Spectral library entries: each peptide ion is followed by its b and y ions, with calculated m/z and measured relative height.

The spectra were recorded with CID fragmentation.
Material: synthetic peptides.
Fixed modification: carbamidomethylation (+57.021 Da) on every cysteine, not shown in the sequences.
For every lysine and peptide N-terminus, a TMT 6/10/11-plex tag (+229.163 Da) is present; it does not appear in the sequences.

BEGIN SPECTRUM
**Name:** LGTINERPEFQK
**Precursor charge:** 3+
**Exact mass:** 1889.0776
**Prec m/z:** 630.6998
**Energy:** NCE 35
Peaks
343.254 (int. 16) (b1)
376.276 (int. 25) (y1)
400.276 (int. 7) (b2)
439.253 (int. 14) (y5^2)
501.323 (int. 23) (b3)
504.334 (int. 16) (y2)
507.301 (int. 70) (b7^2)
517.303 (int. 55) (y6^2)
555.827 (int. 5) (b8^2)
581.825 (int. 5) (y7^2)
614.407 (int. 20) (b4)
620.348 (int. 20) (b9^2)
638.846 (int. 5) (y8^2)
651.403 (int. 48) (y3)
693.883 (int. 5) (b10^2)
695.388 (int. 14) (y9^2)
728.450 (int. 23) (b5)
745.912 (int. 16) (y10^2)
757.912 (int. 18) (b11^2)
774.423 (int. 100) (y11^2)
780.445 (int. 9) (y4)
857.493 (int. 41) (b6)
877.498 (int. 86) (y5)
1013.594 (int. 2) (b7)
END SPECTRUM

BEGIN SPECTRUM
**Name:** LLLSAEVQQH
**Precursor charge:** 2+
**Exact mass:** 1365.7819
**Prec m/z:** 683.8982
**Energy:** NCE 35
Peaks
284.135 (int. 7) (y2)
343.254 (int. 16) (b1)
356.175 (int. 4) (y6^2)
399.691 (int. 3) (y7^2)
412.194 (int. 8) (y3)
456.338 (int. 15) (b2)
511.262 (int. 30) (y4)
512.775 (int. 31) (y9^2)
569.422 (int. 100) (b3)
640.305 (int. 50) (y5)
656.454 (int. 48) (b4)
711.342 (int. 6) (y6)
727.492 (int. 16) (b5)
798.374 (int. 13) (y7)
856.534 (int. 80) (b6)
911.458 (int. 12) (y8)
955.603 (int. 63) (b7)
1024.542 (int. 12) (y9)
1083.661 (int. 63) (b8)
1211.720 (int. 95) (b9)
END SPECTRUM

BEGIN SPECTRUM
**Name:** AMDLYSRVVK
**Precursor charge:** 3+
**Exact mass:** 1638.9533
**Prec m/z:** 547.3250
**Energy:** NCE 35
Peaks
188.642 (int. 3) (y1^2)
301.207 (int. 27) (b1)
365.760 (int. 4) (y4^2)
376.276 (int. 64) (y1)
409.276 (int. 10) (y5^2)
432.248 (int. 48) (b2)
475.344 (int. 100) (y2)
490.808 (int. 8) (y6^2)
533.781 (int. 34) (b7^2)
574.413 (int. 67) (y3)
583.315 (int. 11) (b8^2)
604.864 (int. 7) (y8^2)
632.850 (int. 21) (b9^2)
660.359 (int. 36) (b4)
670.384 (int. 22) (y9^2)
817.546 (int. 2) (y5)
823.422 (int. 24) (b5)
910.454 (int. 4) (b6)
END SPECTRUM

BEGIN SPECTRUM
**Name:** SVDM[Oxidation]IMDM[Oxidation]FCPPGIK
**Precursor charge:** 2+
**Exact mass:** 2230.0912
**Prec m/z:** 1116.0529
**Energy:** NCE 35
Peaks
317.202 (int. 2) (b1)
376.276 (int. 24) (y1)
416.271 (int. 2) (b2)
489.360 (int. 3) (y2)
524.297 (int. 7) (y7^2)
531.298 (int. 32) (b3)
546.381 (int. 10) (y3)
643.434 (int. 16) (y4)
678.333 (int. 6) (b4)
720.848 (int. 2) (y10^2)
740.487 (int. 100) (y5)
791.417 (int. 7) (b5)
900.517 (int. 15) (y6)
922.458 (int. 5) (b6)
1037.484 (int. 43) (b7)
1047.586 (int. 20) (y7)
1184.520 (int. 8) (b8)
1194.621 (int. 20) (y8)
1309.648 (int. 7) (y9)
1331.588 (int. 9) (b9)
1440.689 (int. 3) (y10)
1491.619 (int. 18) (b10)
1553.773 (int. 2) (y11)
1700.808 (int. 7) (y12)
1742.746 (int. 5) (b13)
1855.830 (int. 10) (b14)
END SPECTRUM

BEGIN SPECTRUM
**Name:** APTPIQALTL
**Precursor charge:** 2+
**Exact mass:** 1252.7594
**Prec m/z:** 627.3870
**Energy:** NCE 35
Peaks
233.150 (int. 43) (y2)
499.308 (int. 29) (b3)
545.329 (int. 29) (y5)
709.445 (int. 29) (b5)
755.466 (int. 29) (y7)
837.503 (int. 29) (b6)
908.540 (int. 57) (b7)
1021.624 (int. 100) (b8)
END SPECTRUM

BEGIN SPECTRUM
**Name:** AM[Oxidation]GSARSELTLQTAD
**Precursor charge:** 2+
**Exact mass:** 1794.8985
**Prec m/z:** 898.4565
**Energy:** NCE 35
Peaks
301.207 (int. 6) (b1)
306.130 (int. 1) (y3)
434.188 (int. 3) (y4)
448.243 (int. 2) (b2)
505.264 (int. 2) (b3)
518.258 (int. 8) (b8^2)
547.272 (int. 3) (y5)
567.293 (int. 3) (y10^2)
574.800 (int. 4) (b9^2)
592.296 (int. 3) (b4)
602.812 (int. 3) (y11^2)
625.324 (int. 12) (b10^2)
646.328 (int. 4) (y12^2)
648.320 (int. 4) (y6)
663.333 (int. 2) (b5)
674.839 (int. 2) (y13^2)
681.866 (int. 11) (b11^2)
745.895 (int. 76) (b12^2)
748.357 (int. 4) (y14^2)
761.404 (int. 5) (y7)
796.419 (int. 62) (b13^2)
819.434 (int. 12) (b6)
831.938 (int. 100) (b14^2)
906.466 (int. 2) (b7)
977.479 (int. 2) (y9)
1035.509 (int. 8) (b8)
1133.580 (int. 5) (y10)
1148.593 (int. 10) (b9)
1204.617 (int. 4) (y11)
1249.641 (int. 6) (b10)
1291.649 (int. 4) (y12)
1348.670 (int. 8) (y13)
1362.725 (int. 10) (b11)
1490.783 (int. 3) (b12)
1495.706 (int. 5) (y14)
END SPECTRUM

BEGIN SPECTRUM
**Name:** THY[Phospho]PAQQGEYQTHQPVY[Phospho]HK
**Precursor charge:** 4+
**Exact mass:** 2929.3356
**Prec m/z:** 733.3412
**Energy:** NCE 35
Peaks
257.171 (int. 2) (y2^2)
331.218 (int. 3) (b1)
356.157 (int. 14) (b3^2)
376.276 (int. 12) (y1)
378.686 (int. 8) (y3^2)
404.683 (int. 6) (b4^2)
428.220 (int. 3) (y4^2)
440.202 (int. 32) (b5^2)
468.277 (int. 21) (b2)
476.746 (int. 31) (y5^2)
482.908 (int. 2) (y9^3)
504.231 (int. 34) (b6^2)
513.335 (int. 26) (y2)
537.262 (int. 6) (y10^3)
540.776 (int. 2) (y6^2)
568.260 (int. 29) (b7^2)
580.277 (int. 3) (y11^3)
596.771 (int. 14) (b8^2)
599.284 (int. 8) (y12^3)
609.305 (int. 13) (y7^2)
617.607 (int. 9) (b13^3)
641.970 (int. 5) (y13^3)
659.829 (int. 10) (y8^2)
660.293 (int. 38) (b14^3)
661.292 (int. 29) (b9^2)
684.656 (int. 19) (y14^3)
692.644 (int. 13) (b15^3)
708.335 (int. 11) (y15^3)
711.306 (int. 48) (b3)
723.858 (int. 4) (y9^2)
725.667 (int. 15) (b16^3)
740.686 (int. 3) (y16^3)
742.824 (int. 4) (b10^2)
756.364 (int. 17) (y3)
805.390 (int. 44) (y10^2)
806.853 (int. 19) (b11^2)
808.359 (int. 2) (b4)
821.696 (int. 14) (y17^3)
852.363 (int. 8) (b18^3)
855.433 (int. 4) (y4)
857.377 (int. 2) (b12^2)
867.382 (int. 2) (y18^3)
869.911 (int. 9) (y11^2)
879.396 (int. 23) (b5)
898.422 (int. 100) (y12^2)
925.907 (int. 11) (b13^2)
952.485 (int. 48) (y5)
962.451 (int. 3) (y13^2)
989.936 (int. 16) (b14^2)
1007.455 (int. 16) (b6)
1026.480 (int. 2) (y14^2)
1061.999 (int. 4) (y15^2)
1080.544 (int. 3) (y6)
1110.526 (int. 4) (y16^2)
1135.514 (int. 3) (b7)
1209.511 (int. 2) (b17^2)
1321.578 (int. 1) (b9)
END SPECTRUM

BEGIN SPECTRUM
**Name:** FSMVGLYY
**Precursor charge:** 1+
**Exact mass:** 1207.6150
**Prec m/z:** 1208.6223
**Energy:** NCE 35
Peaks
377.239 (int. 5) (b1)
464.271 (int. 13) (b2)
595.311 (int. 30) (b3)
694.380 (int. 39) (b4)
751.401 (int. 62) (b5)
864.485 (int. 100) (b6)
1027.548 (int. 99) (b7)
END SPECTRUM

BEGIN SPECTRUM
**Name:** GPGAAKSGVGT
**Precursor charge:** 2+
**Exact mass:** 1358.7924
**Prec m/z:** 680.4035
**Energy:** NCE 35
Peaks
287.192 (int. 13) (b1)
420.209 (int. 1) (y5)
441.266 (int. 6) (b3)
460.274 (int. 2) (y8^2)
470.803 (int. 29) (b6^2)
488.785 (int. 2) (y9^2)
512.303 (int. 12) (b4)
514.319 (int. 24) (b7^2)
537.311 (int. 49) (y10^2)
542.829 (int. 45) (b8^2)
583.340 (int. 11) (b5)
592.364 (int. 100) (b9^2)
620.874 (int. 95) (b10^2)
777.467 (int. 8) (y6)
848.504 (int. 15) (y7)
919.541 (int. 7) (y8)
940.598 (int. 5) (b6)
976.562 (int. 3) (y9)
1027.630 (int. 4) (b7)
1073.615 (int. 31) (y10)
1084.651 (int. 4) (b8)
1183.720 (int. 1) (b9)
END SPECTRUM

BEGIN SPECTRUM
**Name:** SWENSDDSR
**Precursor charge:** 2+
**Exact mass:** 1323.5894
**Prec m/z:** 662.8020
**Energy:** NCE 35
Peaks
262.151 (int. 66) (y2)
317.202 (int. 4) (b1)
377.178 (int. 15) (y3)
492.205 (int. 9) (y4)
503.282 (int. 4) (b2)
504.704 (int. 2) (y8^2)
579.237 (int. 4) (y5)
632.324 (int. 26) (b3)
693.280 (int. 8) (y6)
746.367 (int. 4) (b4)
822.322 (int. 3) (y7)
833.399 (int. 3) (b5)
948.426 (int. 26) (b6)
1008.402 (int. 4) (y8)
1063.453 (int. 100) (b7)
1150.485 (int. 6) (b8)
END SPECTRUM